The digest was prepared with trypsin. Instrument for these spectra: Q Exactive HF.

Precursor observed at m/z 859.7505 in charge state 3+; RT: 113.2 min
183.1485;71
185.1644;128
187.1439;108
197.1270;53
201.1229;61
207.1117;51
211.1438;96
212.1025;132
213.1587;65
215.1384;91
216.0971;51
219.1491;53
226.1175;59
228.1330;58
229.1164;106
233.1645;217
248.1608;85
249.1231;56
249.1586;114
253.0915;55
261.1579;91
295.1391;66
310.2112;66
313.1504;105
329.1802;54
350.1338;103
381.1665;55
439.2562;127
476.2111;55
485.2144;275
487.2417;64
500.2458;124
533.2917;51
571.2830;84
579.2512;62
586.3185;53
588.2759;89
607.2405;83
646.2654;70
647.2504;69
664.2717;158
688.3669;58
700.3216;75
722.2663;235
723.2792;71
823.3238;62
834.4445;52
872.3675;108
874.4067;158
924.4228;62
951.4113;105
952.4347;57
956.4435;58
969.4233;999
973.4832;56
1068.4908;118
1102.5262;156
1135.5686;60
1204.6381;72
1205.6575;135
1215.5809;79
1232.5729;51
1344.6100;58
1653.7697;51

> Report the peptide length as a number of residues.
23 residues long.

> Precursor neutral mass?
2576.230 Da, i.e. (m/z − 1.00728) × 3.

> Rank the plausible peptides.
LFPNTYGMPLVEFVPGDEAHDTK
P(correct): 0.99

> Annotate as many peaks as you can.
{"969.4233": "y9", "485.2144": "y9++", "233.1645": "a2", "664.2717": "int. PNTYGM", "439.2562": "int. PLVE", "500.2458": "y4", "1068.4908": "y10", "872.3675": "y8", "951.4113": "y9-H2O", "313.1504": "int. PNT", "261.1579": "b2", "248.1608": "y2", "571.2830": "y5", "607.2405": "int. PGDEAH", "700.3216": "y6", "295.1391": "int. PNT-H2O", "310.2112": "int. PLV", "924.4228": "b8", "1344.6100": "y12", "476.2111": "y9-H2O++", "586.3185": "int. PLVEF", "1232.5729": "y22++"}

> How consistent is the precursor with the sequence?
Against the calculated m/z of 859.7492, the error is +1.5 ppm.